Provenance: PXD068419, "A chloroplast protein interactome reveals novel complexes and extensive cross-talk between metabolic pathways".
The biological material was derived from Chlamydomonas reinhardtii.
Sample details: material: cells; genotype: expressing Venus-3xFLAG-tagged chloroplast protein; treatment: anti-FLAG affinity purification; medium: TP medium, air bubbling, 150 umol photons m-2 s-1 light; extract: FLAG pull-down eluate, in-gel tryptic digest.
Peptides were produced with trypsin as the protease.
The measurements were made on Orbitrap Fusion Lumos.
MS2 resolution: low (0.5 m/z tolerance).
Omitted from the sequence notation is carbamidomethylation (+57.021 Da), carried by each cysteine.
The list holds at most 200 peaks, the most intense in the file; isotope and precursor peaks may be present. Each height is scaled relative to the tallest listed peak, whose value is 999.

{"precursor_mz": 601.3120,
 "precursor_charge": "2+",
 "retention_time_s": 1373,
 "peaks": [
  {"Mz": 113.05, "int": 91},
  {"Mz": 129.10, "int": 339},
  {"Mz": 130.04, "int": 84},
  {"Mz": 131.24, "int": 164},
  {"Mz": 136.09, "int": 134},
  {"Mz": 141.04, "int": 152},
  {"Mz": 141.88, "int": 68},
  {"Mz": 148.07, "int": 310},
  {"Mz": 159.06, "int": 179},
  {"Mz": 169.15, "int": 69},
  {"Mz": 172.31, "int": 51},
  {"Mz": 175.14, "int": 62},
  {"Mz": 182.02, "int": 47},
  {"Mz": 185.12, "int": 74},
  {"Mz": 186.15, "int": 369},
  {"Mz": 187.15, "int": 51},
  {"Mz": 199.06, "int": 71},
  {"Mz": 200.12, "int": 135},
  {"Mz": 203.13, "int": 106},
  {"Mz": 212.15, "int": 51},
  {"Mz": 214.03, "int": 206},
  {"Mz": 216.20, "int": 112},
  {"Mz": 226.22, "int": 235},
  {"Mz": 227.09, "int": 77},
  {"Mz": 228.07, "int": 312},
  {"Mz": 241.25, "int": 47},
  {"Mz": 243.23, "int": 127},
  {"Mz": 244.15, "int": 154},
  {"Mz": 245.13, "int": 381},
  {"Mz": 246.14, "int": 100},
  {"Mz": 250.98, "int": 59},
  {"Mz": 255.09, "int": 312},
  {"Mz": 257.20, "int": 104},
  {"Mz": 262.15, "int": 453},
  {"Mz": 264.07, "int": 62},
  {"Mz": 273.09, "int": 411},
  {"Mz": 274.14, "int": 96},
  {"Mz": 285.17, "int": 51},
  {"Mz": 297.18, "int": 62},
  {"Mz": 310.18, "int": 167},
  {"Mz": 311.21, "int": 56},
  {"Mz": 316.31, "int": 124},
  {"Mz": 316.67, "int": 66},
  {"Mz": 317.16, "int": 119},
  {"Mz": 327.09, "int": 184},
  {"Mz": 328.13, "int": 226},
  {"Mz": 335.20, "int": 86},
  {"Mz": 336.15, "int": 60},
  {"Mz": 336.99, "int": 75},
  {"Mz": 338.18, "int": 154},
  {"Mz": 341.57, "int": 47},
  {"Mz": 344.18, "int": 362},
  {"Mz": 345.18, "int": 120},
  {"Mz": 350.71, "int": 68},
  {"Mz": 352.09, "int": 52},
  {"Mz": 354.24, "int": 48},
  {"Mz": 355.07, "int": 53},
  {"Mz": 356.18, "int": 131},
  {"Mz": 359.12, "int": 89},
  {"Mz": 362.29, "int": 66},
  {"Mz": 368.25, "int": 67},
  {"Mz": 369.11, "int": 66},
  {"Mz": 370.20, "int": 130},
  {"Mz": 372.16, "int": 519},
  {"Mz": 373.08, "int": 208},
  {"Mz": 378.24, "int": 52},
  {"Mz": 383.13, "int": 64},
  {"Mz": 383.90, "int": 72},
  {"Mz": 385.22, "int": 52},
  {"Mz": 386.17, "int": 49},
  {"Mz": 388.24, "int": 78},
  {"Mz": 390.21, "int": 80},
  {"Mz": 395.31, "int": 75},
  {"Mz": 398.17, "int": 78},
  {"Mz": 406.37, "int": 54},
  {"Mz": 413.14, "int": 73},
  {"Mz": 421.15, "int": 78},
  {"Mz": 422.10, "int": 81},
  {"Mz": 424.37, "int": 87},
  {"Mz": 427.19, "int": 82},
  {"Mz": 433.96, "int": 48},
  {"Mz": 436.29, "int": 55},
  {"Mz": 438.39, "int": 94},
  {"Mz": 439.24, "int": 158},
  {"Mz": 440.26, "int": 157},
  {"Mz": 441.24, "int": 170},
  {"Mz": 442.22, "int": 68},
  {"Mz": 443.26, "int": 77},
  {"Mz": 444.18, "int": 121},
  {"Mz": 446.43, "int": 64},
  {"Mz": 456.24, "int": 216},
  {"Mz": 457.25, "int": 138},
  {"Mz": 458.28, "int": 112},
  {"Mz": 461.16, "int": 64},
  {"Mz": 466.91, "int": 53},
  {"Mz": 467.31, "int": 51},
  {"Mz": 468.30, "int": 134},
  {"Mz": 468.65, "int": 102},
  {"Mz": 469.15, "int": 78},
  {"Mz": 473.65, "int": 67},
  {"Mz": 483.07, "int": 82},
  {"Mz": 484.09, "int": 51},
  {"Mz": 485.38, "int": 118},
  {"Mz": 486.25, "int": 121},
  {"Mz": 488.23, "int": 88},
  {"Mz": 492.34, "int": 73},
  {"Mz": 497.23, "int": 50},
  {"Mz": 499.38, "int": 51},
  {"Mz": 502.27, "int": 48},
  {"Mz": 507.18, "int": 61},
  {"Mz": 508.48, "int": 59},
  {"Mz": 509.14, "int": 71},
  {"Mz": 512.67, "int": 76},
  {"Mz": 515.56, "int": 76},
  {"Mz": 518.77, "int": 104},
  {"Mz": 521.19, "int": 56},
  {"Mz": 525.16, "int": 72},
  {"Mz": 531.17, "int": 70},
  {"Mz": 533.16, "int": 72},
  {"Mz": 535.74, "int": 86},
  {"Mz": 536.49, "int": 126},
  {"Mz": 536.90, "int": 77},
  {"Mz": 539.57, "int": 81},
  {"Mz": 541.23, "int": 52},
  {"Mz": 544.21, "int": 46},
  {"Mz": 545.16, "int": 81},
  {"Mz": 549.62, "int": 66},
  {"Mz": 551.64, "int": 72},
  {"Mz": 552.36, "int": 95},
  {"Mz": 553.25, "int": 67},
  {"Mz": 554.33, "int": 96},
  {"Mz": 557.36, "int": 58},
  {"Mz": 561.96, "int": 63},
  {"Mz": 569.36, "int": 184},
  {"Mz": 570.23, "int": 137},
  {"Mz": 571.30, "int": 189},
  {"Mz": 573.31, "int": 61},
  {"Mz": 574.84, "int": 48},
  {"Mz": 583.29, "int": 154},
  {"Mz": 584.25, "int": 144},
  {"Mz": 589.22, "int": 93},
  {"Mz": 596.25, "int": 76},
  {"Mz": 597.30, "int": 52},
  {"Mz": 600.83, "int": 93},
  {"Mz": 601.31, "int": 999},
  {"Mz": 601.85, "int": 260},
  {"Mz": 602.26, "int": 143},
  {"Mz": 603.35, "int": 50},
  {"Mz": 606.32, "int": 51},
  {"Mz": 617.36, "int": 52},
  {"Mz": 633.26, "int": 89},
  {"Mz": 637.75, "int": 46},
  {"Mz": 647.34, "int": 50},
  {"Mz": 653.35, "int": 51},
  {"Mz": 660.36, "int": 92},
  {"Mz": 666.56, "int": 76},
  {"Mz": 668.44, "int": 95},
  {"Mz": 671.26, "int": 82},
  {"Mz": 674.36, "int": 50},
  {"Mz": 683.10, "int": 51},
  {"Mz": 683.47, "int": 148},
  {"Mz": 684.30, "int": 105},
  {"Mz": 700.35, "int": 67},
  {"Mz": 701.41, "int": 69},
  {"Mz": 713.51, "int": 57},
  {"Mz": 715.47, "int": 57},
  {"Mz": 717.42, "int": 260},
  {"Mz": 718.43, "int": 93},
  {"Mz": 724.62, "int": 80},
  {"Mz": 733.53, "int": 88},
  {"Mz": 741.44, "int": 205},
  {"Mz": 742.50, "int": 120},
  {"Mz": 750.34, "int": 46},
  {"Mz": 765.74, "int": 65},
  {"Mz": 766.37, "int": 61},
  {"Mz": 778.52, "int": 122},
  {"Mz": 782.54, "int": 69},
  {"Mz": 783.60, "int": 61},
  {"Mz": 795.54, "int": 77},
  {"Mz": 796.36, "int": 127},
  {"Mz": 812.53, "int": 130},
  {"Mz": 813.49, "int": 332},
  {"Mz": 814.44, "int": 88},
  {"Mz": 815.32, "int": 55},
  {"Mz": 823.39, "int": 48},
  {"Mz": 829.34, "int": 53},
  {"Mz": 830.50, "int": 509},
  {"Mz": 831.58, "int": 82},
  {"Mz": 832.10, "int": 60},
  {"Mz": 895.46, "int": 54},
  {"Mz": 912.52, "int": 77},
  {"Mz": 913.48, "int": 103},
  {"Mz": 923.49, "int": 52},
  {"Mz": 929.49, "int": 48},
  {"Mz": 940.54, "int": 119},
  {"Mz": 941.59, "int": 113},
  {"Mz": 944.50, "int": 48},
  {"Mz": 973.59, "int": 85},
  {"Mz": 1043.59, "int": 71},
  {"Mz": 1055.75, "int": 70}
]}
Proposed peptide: GTNVIKGAAQNE (99%)
Formula: C49H84N16O19
Monoisotopic mass: 1200.6099 Da
Cleavages seen: 9 of 11
Protein match: Uncharacterized protein (CHLRE_12g535851v5, A0A2K3D552)
Location: 276-287
Measured neutral mass: 1200.609 Da
Order taken from the database: G1-T2, G7-A8
What each peak is: 148.07 is y1 | 262.15 is y2 | 390.21 is y3 | 461.16 is y4 | 589.22 is y6 | 717.42 is y7 | 830.50 is y8 | 929.49 is y9 | 1043.59 is y10 | 159.06 is b2 | 273.09 is b3 | 372.16 is b4 | 485.38 is b5 | 741.44 is b8 | 940.54 is b10 | 141.04 is b2-H2O | 255.09 is b3-H2O | 467.31 is b5-H2O | 468.30 is b5-NH3 | 653.35 is b7-NH3 | 923.49 is b10-NH3 | 245.13 is a3 | 344.18 is a4 | 718.43 is y7+i | 742.50 is b8+i | 831.58 is y8+i